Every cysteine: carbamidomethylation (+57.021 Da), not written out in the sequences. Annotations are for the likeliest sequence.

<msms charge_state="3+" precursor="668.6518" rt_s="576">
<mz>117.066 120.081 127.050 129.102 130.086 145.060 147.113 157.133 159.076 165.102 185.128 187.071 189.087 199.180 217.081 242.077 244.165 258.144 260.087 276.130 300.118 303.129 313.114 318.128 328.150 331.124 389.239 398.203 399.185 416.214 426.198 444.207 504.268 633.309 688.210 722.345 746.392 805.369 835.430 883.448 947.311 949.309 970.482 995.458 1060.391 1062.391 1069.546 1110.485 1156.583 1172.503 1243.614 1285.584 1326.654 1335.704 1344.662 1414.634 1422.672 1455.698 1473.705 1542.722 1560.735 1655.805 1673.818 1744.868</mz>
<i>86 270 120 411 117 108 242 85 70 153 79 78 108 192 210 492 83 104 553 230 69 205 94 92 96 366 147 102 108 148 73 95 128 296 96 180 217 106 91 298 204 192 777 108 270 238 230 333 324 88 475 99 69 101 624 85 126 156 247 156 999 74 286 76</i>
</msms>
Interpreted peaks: a_2 117.066; b_2-H2O 127.050; y_1-H2O 129.102; y_1-NH3 130.086; b_2 145.060; y_1 147.113; internal-AL-CO 157.133; internal-DA-CO 159.076; internal-AL 185.128; internal-DA 187.071; internal-TS 189.087; internal-SE 217.081; b_3-H2O 242.077; y_2-H2O 258.144; b_3 260.087; internal-SET-H2O 300.118; a_4 303.129; b_4-H2O 313.114; internal-SET 318.128; b_4 331.124; y_3 389.239; a_5 416.214; b_5-H2O 426.198; b_5 444.207; y_4 504.268; y_5 633.309; y_6 746.392; y_7 883.448; y_8 970.482; y_9 1069.546; y_10 1156.583; y_11 1243.614; y_12-H2O 1326.654; y_12 1344.662; y_13-H2O 1455.698; y_13 1473.705; y_14-H2O 1542.722; y_14 1560.735; y_15-H2O 1655.805; y_15 1673.818; y_16 1744.868
Top hit: GSDALSETSSVSHIEDLEK (prob. 0.99)
Mods: none
Molecular formula: C82H134N22O36
Monoisotopic mass: 2002.9331 Da
Precursor error: +0.2 ppm
Intensity explained: 73%
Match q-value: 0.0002
Precursor neutral mass: 2002.934 Da
Residues whose order the peaks leave open: G1-S2, L17-E18

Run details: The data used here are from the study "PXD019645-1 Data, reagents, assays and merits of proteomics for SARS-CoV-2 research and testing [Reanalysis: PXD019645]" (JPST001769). The digest was prepared with trypsin. MS/MS acquired on Orbitrap Fusion Lumos.